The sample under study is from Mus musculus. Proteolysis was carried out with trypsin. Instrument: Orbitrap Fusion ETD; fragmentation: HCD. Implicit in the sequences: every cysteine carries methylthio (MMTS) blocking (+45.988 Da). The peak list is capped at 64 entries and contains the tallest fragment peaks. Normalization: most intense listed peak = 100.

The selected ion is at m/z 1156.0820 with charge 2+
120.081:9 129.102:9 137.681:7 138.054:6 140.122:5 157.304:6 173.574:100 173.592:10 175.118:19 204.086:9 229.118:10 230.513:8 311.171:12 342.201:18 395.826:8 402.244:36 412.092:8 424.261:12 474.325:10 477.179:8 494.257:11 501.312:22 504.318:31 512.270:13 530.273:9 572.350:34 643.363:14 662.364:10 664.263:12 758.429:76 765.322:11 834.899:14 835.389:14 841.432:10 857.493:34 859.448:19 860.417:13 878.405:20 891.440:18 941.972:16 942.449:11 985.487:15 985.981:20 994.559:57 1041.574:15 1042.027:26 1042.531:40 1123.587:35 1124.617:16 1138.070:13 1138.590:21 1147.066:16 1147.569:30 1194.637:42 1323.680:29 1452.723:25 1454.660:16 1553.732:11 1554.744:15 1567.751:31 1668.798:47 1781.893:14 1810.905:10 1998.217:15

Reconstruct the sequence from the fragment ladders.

Precursor (2+) at m/z 1156.0820: neutral mass 2310.149 Da.

The y series goes from the C-terminus, and its starting value is water plus a proton (19.018):
y1 175.118: +156.100 = R
y3 402.244: +227.126 = possibly A + R, or L/I + N, or Q + V (order not shown)
y4 501.312: +99.068 = V
y5 572.350: +71.038 = A
y6 758.429: +186.079 = W
y7 857.493: +99.064 = V
y8 994.559: +137.066 = H
y9 1123.587: +129.028 = E
y10 1194.637: +71.050 = A
y11 1323.680: +129.043 = E
y12 1452.723: +129.043 = E
y13 1567.751: +115.028 = D
y14 1668.798: +101.047 = T
y15 1781.893: +113.095 = L/I
Delta (MH+ - last y): 529.26 = a stretch of undetermined residues

With a proton (1.007) as the starting point, the b ladder from the N-terminus reads:
b2 229.118: +228.111 = possibly D + L/I, or E + V, or M + P (order not shown)
b3 342.201: +113.083 = L/I
b5 530.273: +188.072 = possibly G + M, or S + T (order not shown)
b6 643.363: +113.090 = L/I
b8 859.448: +216.085 = possibly D + T, or E + S (order not shown)
b 1454.660: +595.212 = a stretch of undetermined residues
b 1553.732: +99.072 = V

Result: [228.111 Da]L[188.072 Da]LTDEEAEHVWAV[227.126 Da]R, incomplete where a mass is shown. Any L could be I.

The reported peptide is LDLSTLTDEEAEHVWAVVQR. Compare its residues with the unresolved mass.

LD accounts for the 228.111 gap (calc. 228.111).
ST accounts for the 188.072 gap (calc. 188.080).
VQ accounts for the 227.126 gap (calc. 227.127).
Peptide mass: 2310.149 Da (calculated).

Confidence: very high, 99%
Peak labels:
175.118,y1
229.118,b2
342.201,b3
402.244,y3
501.312,y4
512.270,b5-18
530.273,b5
572.350,y5
643.363,b6
758.429,y6
834.899,y14^2+
841.432,b8-18
857.493,y7
859.448,b8
891.440,y15^2+
941.972,y16^2+
985.487,y17^2+
985.981,y17^2+ iso1
994.559,y8
1042.027,y18^2+
1042.531,y18^2+ iso1
1123.587,y9
1147.066,prec-18^2+
1147.569,prec-17^2+
1194.637,y10
1323.680,y11
1452.723,y12
1454.660,b13
1553.732,b14
1554.744,b14 iso1
1567.751,y13
1668.798,y14
1781.893,y15